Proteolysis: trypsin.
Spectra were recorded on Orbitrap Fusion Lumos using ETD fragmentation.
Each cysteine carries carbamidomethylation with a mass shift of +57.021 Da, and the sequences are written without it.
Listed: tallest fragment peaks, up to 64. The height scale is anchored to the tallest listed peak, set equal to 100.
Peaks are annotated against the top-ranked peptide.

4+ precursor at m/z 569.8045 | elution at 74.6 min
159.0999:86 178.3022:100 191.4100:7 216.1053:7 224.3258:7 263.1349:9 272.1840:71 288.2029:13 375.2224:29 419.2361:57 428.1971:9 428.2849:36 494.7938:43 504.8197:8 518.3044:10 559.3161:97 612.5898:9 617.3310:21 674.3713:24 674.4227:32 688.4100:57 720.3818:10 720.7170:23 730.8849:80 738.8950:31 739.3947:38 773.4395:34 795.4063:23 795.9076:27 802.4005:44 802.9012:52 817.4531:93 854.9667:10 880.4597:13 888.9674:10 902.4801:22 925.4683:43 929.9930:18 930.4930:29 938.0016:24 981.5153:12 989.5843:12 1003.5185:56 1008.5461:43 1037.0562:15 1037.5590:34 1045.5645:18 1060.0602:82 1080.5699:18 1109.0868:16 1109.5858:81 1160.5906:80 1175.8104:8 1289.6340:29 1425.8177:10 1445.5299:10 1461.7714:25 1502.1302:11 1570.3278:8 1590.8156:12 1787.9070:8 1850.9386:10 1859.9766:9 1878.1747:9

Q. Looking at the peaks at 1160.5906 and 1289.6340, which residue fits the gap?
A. Gap 129.0434: glutamate (E), residue mass 129.0426.

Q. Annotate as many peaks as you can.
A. 288.2029 y2 +LR, 159.0999 z1 +R, 272.1840 z2 +L, 428.2849 z3 +R, 674.4227 z5 +FV, 494.7938 z8^2 +EGK, 559.3161 z9^2 +E, 730.8849 z12^2 +EVD, 795.4063 z13^2 +E, 880.4597 z15^2 +AV, 929.9930 z16^2 +V, 720.3818 z19^3 +SGR, 263.1349 c3 +TSG, 419.2361 c4 +R, 518.3044 c5 +V, 688.4100 c7 +AV, 817.4531 c8 +E, 1045.5645 c10 +EV, 1160.5906 c11 +D, 1289.6340 c12 +E, 802.4005 c15^2 +EGK, 925.4683 c17^2 +FV, 1003.5185 c18^2 +R, 1060.0602 c19^2 +L, 989.5843 z8+1, 1461.7714 z12+1, 1590.8156 z13+1, 1859.9766 z16+1, 720.7170 z19^3 M+1, 795.9076 z13^2 M+1, 802.9012 c15^2 M+1, 930.4930 z16^2 M+1

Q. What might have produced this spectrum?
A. TSGRVAVEEVDEEGKFVRLR (confidence 99%)

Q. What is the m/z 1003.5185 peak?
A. m/z: 1003.5185 | Ion: c18^2 | Description: the first 18 residues (TSGRVAVEEVDEEGKFVR), charge 2+

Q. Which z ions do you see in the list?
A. z1, z2, z3, z5, z8, z9, z12, z13, z15, z16 and z19.

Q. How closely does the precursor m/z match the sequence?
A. The calculated m/z equals 569.8053; accordingly, the error equals -1.4 ppm.